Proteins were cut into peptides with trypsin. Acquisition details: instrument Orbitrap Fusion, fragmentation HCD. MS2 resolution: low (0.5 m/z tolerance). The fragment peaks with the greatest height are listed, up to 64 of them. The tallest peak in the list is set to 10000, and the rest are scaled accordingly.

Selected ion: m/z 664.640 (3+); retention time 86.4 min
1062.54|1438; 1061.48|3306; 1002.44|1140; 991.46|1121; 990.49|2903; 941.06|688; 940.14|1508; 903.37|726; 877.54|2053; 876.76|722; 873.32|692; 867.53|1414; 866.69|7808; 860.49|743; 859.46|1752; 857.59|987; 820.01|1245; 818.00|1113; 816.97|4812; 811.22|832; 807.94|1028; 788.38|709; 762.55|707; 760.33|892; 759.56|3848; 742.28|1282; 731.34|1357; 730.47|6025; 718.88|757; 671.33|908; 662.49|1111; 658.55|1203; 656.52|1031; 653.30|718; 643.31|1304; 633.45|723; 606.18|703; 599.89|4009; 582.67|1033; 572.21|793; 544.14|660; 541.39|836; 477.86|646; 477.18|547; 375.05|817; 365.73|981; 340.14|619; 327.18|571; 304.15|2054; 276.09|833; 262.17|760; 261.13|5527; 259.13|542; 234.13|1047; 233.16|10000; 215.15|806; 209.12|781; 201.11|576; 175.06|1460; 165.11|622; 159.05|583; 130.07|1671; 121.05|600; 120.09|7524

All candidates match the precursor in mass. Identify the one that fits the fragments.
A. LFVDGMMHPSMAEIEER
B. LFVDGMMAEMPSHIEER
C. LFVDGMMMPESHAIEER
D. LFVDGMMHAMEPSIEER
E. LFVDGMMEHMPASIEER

D; LFVDGMMHAMEPSIEER. How many b and y ions match? 11 for A, 10 for B, 9 for C, 15 for D and 10 for E.

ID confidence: almost certain, 99%
What each peak is: 233.16 [a2], 866.69 [y15++], 120.09 [imm. F], 730.47 [y6], 261.13 [b2], 816.97 [y14++], 599.89 [y10++], 759.56 [y13++], 1061.48 [y9], 990.49 [y8], 304.15 [y2], 859.46 [y7], 940.14 [y16++], 175.06 [y1], 1062.54 [y9 M+1], 731.34 [y6 M+1], 1002.44 [b9], 991.46 [y8 M+1], 656.52 [y11-H2O++], 807.94 [y14-H2O++], 857.59 [y15-H2O++], 365.73 [y6++], 671.33 [b12-H2O++], 860.49 [y7 M+1], 633.45 [y5]